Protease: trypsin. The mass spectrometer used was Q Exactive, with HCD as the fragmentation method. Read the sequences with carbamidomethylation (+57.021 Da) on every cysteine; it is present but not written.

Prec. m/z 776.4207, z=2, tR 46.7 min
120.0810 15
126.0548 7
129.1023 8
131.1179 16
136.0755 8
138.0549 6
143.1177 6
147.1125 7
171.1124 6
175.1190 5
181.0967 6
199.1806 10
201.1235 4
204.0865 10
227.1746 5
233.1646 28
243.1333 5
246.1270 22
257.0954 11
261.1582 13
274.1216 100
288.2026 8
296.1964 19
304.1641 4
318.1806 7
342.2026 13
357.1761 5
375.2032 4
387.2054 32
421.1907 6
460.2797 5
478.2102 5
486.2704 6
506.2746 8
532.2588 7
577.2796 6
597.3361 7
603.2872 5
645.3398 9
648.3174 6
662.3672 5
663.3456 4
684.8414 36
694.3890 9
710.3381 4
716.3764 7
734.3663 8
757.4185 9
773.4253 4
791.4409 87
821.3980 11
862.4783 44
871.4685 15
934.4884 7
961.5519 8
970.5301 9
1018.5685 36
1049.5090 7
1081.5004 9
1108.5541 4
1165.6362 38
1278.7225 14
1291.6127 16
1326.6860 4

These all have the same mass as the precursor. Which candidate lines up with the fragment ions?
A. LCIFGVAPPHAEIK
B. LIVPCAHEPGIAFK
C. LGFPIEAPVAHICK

A, which is LCIFGVAPPHAEIK. Per candidate, the matched b and y ions number 12 for A, 3 for B and 3 for C.

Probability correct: 99%
Assignments:
ion	m/z
y1	147.1125
y4	460.2797
y5	597.3361
y6	694.3890
y7	791.4409
y8	862.4783
y9	961.5519
y10	1018.5685
y11	1165.6362
y12	1278.7225
b2	274.1216
b3	387.2054
y1-H2O	129.1023
y7-H2O	773.4253
a2	246.1270
int(VA-CO)	143.1177
int(VA)	171.1124
int(IF-CO)	233.1646
int(EI)	243.1333
int(IF)	261.1582
int(FGV)	304.1641
int(IFG)	318.1806
int(FGVA)	375.2032
int(CIF)	421.1907
int(CIFG)	478.2102
int(PPHAEI)	645.3398
imm F	120.0810